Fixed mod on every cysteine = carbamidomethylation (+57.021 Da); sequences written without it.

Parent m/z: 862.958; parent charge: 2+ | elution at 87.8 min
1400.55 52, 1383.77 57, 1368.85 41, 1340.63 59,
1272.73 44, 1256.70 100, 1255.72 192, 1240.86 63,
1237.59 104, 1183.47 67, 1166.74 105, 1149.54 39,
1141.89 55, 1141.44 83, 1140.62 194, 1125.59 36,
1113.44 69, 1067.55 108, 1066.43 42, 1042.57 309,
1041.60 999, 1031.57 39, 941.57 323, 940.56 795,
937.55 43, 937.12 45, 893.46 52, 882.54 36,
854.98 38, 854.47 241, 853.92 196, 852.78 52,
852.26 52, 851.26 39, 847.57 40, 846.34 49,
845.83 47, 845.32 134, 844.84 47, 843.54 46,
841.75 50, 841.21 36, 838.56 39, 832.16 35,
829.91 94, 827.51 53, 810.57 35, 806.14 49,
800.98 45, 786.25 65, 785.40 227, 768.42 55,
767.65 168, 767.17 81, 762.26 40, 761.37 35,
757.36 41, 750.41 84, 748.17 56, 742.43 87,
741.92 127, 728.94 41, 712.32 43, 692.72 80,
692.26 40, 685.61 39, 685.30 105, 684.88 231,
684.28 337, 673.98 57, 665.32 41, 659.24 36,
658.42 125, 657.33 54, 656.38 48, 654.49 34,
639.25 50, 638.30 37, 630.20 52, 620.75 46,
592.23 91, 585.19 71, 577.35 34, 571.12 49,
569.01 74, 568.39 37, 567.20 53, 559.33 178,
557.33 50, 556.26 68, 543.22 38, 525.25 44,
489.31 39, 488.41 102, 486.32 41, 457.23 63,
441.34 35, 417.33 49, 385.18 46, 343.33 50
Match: IEVQDVTPNAVAAIER
Estimated probability: 99%
Alternatives: none close
Modifications: none
Theoretical neutral mass: 1723.9105 Da
Bonds covered: 11 of 15
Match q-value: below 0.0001
Protein match: Large ribosomal subunit protein uL15/eL18 domain-containing protein (AB1Y20_002992, A0AB34JAN4)
Protein positions: 198-213
Peak assignments: y3+ (417.33); y4+ (488.41); y4+ M+1 (489.31); y5+ (559.33); b5-H2O+ (567.20); a6+ (656.38); y6+ (658.42); y6+ M+1 (659.24); b6+ (684.28); y13++ (692.72); y14++ (741.92); a7+ (757.36); b7+ (785.40); b7+ M+1 (786.25); y8+ (843.54); precursor-H2O++ (853.92); b8+ (882.54); y9+ (940.56); y9+ M+1 (941.57); y10+ (1041.60); y10+ M+1 (1042.57); b10+ (1067.55); y11+ (1140.62); y11+ M+1 (1141.44); b11-NH3+ (1149.54); b11+ (1166.74); b12+ (1237.59); y12+ (1255.72); y12+ M+1 (1256.70); y13+ (1383.77)

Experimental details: The sample analysed here came from Prymnesium parvum. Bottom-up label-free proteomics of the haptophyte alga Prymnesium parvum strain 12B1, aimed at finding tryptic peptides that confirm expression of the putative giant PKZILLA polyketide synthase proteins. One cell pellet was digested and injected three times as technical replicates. For digestion, trypsin was used. The instrument in this experiment was Orbitrap Fusion; ions were fragmented by CID. MS2 resolution: low (0.5 m/z tolerance).